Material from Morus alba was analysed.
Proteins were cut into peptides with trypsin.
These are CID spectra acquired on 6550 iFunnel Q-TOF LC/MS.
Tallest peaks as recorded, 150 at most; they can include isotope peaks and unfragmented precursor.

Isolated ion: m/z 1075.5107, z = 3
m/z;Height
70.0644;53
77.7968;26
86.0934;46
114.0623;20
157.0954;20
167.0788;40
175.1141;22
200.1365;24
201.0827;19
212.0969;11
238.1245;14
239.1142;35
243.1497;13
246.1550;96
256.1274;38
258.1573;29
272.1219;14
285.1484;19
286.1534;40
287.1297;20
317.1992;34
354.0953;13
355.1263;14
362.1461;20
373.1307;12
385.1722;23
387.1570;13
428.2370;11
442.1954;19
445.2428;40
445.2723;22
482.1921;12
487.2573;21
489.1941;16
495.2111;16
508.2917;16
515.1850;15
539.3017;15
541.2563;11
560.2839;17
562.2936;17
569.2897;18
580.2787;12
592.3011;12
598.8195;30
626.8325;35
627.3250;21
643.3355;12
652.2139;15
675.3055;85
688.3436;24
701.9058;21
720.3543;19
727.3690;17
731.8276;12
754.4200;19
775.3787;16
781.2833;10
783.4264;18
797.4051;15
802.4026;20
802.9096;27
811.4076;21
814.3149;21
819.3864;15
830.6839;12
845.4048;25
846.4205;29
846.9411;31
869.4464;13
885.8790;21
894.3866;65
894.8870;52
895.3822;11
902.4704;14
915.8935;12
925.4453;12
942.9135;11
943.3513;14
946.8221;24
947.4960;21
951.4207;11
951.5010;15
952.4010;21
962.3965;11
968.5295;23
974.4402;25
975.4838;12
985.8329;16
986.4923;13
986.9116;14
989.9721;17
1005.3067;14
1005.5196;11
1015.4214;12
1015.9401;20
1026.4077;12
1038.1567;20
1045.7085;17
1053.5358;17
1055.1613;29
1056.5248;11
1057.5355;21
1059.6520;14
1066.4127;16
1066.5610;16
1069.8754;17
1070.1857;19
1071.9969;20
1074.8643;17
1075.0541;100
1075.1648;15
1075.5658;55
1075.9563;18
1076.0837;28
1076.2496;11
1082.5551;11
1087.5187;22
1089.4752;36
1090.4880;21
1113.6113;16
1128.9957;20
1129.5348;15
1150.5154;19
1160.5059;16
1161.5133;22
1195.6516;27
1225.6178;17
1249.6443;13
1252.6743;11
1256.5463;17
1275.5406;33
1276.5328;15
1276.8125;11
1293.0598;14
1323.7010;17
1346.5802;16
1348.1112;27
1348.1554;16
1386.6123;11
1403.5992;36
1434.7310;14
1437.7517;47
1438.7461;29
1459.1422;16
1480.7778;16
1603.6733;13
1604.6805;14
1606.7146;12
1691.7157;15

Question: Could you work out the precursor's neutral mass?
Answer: 3223.510 Da, from (m/z − 1.00728) × 3.

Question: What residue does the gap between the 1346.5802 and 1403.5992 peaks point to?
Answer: The interval measures 57.0190 and matches glycine (G), residue mass 57.0215.

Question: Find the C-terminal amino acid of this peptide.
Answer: Arginine [R].

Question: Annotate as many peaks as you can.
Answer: 246.1550 (y2), 317.1992 (y3), 445.2428 (y4), 560.2839 (y5), 675.3055 (y6), 845.4048 (y8), 974.4402 (y9), 1089.4752 (y10), 1160.5059 (y11), 1275.5406 (y12), 1346.5802 (y13), 1403.5992 (y14), 1603.6733 (y16), 894.3866 (y18^2), 951.4207 (y19^2), 986.9116 (y20^2), 1015.4214 (y21^2), 1071.9969 (y22^2), 1128.9957 (y23^2), 286.1534 (b2), 754.4200 (b7), 869.4464 (b8), 968.5295 (b9), 1082.5551 (b10), 1195.6516 (b11), 1252.6743 (b12), 1323.7010 (b13), 1437.7517 (b14), 885.8790 (y18-NH3^2), 1348.1112 (y28-NH3^2), 951.5010 (b9-NH3), 258.1573 (a2), 256.1274 (internal-PSA), 385.1722 (internal-PSAE), 442.1954 (internal-PSAEG), 70.0644 (P immonium), 86.0934 (L/I immonium), 894.8870 (y18^2+i), 895.3822 (y18^2+2i), 1090.4880 (y10+i), 1161.5133 (y11+i), 1276.5328 (y12+i), 1438.7461 (b14+i), 1604.6805 (y16+i)

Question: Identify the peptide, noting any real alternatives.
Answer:
1) WVVQGAIDVNIGANPSAEGADADEAVDDQAAR	0.99

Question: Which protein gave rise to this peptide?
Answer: Translationally-controlled tumor protein homolog (L484_023512, W9RVE9, Morus notabilis), residues 35 to 66.

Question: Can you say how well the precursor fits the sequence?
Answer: The m/z should be 1075.5079 in theory, so the error is +2.6 ppm.